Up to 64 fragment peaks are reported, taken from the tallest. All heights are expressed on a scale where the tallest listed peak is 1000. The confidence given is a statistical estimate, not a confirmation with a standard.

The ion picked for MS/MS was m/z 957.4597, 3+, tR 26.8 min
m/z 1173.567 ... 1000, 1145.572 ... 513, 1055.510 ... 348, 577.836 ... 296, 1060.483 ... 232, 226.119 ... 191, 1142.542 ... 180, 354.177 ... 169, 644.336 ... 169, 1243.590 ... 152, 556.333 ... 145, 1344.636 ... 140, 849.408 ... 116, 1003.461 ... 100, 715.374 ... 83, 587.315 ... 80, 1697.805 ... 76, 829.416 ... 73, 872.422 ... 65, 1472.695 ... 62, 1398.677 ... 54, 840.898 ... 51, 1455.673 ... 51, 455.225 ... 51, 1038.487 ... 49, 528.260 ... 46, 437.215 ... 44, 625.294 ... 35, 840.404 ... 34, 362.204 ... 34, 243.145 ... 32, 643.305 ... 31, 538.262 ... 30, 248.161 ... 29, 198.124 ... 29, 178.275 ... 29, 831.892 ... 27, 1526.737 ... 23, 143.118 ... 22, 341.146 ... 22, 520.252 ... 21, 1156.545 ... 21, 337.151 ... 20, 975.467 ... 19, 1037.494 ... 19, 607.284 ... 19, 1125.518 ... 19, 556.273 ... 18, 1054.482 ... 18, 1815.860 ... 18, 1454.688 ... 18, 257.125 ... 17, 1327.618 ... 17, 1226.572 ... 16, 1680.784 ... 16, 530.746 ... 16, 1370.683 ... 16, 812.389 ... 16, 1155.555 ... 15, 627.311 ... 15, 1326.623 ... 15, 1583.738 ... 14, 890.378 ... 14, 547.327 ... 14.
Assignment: AVSQSRNEMGIPQQTTSPENAGPQNTK
Reliability: confident
Modifications: none
Molecular formula: C116H192N38O45S
Precursor error: -1.8 ppm
Share of listed intensity explained: 86%
Backbone bonds with an ion: 15 of 26
Source protein: Disks large-associated protein 5 (DLGAP5, Q15398)
Location: 646-672
Protein's organism: Homo sapiens
Neutral mass: 2869.357 Da
Assignments: y2+ = 248.161, y3+ = 362.204, y5+ = 587.315, y6+ = 644.336, y7+ = 715.374, y8+ = 829.416, y10+ = 1055.510, y10++ = 528.260, y11+ = 1142.542, y12+ = 1243.590, y13+ = 1344.636, y14+ = 1472.695, y16+ = 1697.805, y16++ = 849.408, b8+ = 872.422, b9+ = 1003.461, b10+ = 1060.483, b10++ = 530.746, b11+ = 1173.567, b13+ = 1398.677, b14+ = 1526.737, b17+ = 1815.860, y6-NH3+ = 627.311, y8-NH3+ = 812.389, y10-H2O+ = 1037.494, y10-NH3+ = 1038.487, y11-NH3+ = 1125.518, y12-NH3+ = 1226.572, y13-H2O+ = 1326.623, y13-NH3+ = 1327.618, y14-H2O+ = 1454.688, y14-NH3+ = 1455.673, y15-NH3+ = 1583.738, y16-NH3+ = 1680.784, y16-H2O++ = 840.404, y16-NH3++ = 840.898, b5-H2O+ = 455.225, b11-H2O+ = 1155.555, b11-NH3+ = 1156.545, a2+ = 143.118, a9+ = 975.467, a11+ = 1145.572, a13+ = 1370.683, int(PQ-CO) = 198.124, int(PQ) = 226.119, int(QQ) = 257.125, int(PEN) = 341.146, int(PQQ) = 354.177, int(PQQTT) = 556.273, int(PQQTTS) = 643.305

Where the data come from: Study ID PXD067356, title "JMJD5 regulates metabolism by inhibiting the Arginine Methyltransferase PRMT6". The study's record names Homo sapiens and Mus musculus. Sample details: genotype: JMJD5 wild type. Digestion: trypsin. Tandem mass spectra were obtained on Orbitrap Fusion Lumos by means of HCD fragmentation.